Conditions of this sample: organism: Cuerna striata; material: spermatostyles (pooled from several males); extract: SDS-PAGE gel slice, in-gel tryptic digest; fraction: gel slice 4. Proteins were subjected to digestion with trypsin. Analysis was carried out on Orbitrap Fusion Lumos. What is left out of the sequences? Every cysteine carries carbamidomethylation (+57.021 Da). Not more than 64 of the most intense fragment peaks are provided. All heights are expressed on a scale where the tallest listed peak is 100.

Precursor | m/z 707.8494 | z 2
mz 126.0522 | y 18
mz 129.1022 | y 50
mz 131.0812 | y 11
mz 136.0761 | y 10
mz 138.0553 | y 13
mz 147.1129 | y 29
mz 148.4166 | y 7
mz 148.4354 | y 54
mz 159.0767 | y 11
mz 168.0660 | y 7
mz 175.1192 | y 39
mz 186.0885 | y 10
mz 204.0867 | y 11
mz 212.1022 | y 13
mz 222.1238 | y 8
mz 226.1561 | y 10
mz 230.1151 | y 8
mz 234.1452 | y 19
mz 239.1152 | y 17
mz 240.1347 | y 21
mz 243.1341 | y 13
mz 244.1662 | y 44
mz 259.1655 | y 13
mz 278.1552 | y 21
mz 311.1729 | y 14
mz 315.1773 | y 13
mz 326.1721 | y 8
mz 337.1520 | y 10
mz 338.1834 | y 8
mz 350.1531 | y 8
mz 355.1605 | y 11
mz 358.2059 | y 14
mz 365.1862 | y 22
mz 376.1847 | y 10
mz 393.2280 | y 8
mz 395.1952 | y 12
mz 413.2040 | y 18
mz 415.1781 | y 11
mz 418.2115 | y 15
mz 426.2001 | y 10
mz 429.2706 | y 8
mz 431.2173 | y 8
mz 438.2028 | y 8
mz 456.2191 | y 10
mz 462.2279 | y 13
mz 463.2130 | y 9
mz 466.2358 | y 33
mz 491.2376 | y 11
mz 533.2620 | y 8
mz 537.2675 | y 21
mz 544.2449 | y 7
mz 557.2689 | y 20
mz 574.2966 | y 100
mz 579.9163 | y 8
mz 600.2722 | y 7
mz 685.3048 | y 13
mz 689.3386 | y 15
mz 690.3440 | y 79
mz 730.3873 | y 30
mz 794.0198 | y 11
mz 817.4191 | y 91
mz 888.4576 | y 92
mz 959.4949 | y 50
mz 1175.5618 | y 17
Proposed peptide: (-17.03)-QKDTAASGVPTSNR 0.99
Modifications: cyclisation to pyroglutamate on the N-terminus; Error: -0.4 ppm; Matched intensity: 39%; Measured neutral mass: 1413.684 Da; Order taken from the database: Q1-K2, G8-V9, P10-N13
Assignments:
mz 126.0522 | y 18 | label ?
mz 129.1022 | y 50 | label ?
mz 131.0812 | y 11 | label ?
mz 136.0761 | y 10 | label ?
mz 138.0553 | y 13 | label ?
mz 147.1129 | y 29 | label ?
mz 148.4166 | y 7 | label ?
mz 148.4354 | y 54 | label ?
mz 159.0767 | y 11 | label ?
mz 168.0660 | y 7 | label ?
mz 175.1192 | y 39 | label y1
mz 186.0885 | y 10 | label ?
mz 204.0867 | y 11 | label ?
mz 212.1022 | y 13 | label int. AAS-H2O
mz 222.1238 | y 8 | label b2-H2O
mz 226.1561 | y 10 | label ?
mz 230.1151 | y 8 | label int. AAS
mz 234.1452 | y 19 | label ?
mz 239.1152 | y 17 | label ?
mz 240.1347 | y 21 | label b2
mz 243.1341 | y 13 | label ?
mz 244.1662 | y 44 | label ?
mz 259.1655 | y 13 | label ?
mz 278.1552 | y 21 | label ?
mz 311.1729 | y 14 | label ?
mz 315.1773 | y 13 | label ?
mz 326.1721 | y 8 | label ?
mz 337.1520 | y 10 | label b3-H2O
mz 338.1834 | y 8 | label ?
mz 350.1531 | y 8 | label ?
mz 355.1605 | y 11 | label b3
mz 358.2059 | y 14 | label ?
mz 365.1862 | y 22 | label ?
mz 376.1847 | y 10 | label ?
mz 393.2280 | y 8 | label ?
mz 395.1952 | y 12 | label ?
mz 413.2040 | y 18 | label ?
mz 415.1781 | y 11 | label ?
mz 418.2115 | y 15 | label ?
mz 426.2001 | y 10 | label ?
mz 429.2706 | y 8 | label ?
mz 431.2173 | y 8 | label ?
mz 438.2028 | y 8 | label b4-H2O
mz 456.2191 | y 10 | label ?
mz 462.2279 | y 13 | label ?
mz 463.2130 | y 9 | label ?
mz 466.2358 | y 33 | label ?
mz 491.2376 | y 11 | label ?
mz 533.2620 | y 8 | label ?
mz 537.2675 | y 21 | label ?
mz 544.2449 | y 7 | label ?
mz 557.2689 | y 20 | label y5-NH3
mz 574.2966 | y 100 | label y5
mz 579.9163 | y 8 | label ?
mz 600.2722 | y 7 | label ?
mz 685.3048 | y 13 | label ?
mz 689.3386 | y 15 | label ?
mz 690.3440 | y 79 | label ?
mz 730.3873 | y 30 | label y7
mz 794.0198 | y 11 | label ?
mz 817.4191 | y 91 | label y8
mz 888.4576 | y 92 | label y9
mz 959.4949 | y 50 | label y10
mz 1175.5618 | y 17 | label y12